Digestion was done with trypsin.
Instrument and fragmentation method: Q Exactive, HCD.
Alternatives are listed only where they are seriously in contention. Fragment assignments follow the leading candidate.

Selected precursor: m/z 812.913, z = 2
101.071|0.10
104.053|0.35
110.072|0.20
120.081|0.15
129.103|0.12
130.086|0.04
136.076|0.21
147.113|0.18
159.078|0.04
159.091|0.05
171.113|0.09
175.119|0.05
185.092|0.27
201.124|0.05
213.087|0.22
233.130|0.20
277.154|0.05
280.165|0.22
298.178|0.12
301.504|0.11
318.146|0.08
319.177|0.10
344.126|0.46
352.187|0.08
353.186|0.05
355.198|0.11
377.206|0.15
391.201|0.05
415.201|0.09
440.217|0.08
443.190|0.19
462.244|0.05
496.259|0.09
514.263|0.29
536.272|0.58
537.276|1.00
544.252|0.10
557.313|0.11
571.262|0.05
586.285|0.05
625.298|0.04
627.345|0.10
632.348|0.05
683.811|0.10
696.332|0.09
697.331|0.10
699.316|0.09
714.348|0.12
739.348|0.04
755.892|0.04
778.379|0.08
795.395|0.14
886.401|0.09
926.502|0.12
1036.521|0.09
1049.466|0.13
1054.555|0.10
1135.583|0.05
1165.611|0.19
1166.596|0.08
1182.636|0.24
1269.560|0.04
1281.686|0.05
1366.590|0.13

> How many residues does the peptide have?
Its length is 13 residues.

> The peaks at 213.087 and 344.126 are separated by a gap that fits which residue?
The step is 131.039; methionine (M) has residue mass 131.040 and matches it.

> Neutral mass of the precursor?
Result 1623.811 Da; calc: (m/z − 1.00728) × 2.

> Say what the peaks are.
147.113: y1+ +K; 377.206: y3+ +TE; 514.263: y4+ +H; 627.345: y5+ +I; 926.502: y7+ +IW; 1054.555: y8+ +Q; 1182.636: y9+ +Q; 1281.686: y10+ +V; 213.087: b2+ +DP; 344.126: b3+ +M; 443.190: b4+ +V; 571.262: b5+ +Q; 699.316: b6+ +Q; 129.103: y1-H2O+; 130.086: y1-NH3+; 496.259: y4-H2O+; 1165.611: y9-NH3+; 632.348: y10-H2O++; 185.092: a2+; 415.201: a4+; 101.071: imm Q; 104.053: imm M; 110.072: imm H; 159.091: imm W

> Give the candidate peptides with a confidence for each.
1) DPMVQQIWIHTEK 0.99

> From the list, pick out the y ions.
y1, y3, y4, y5, y7, y8, y9 and y10.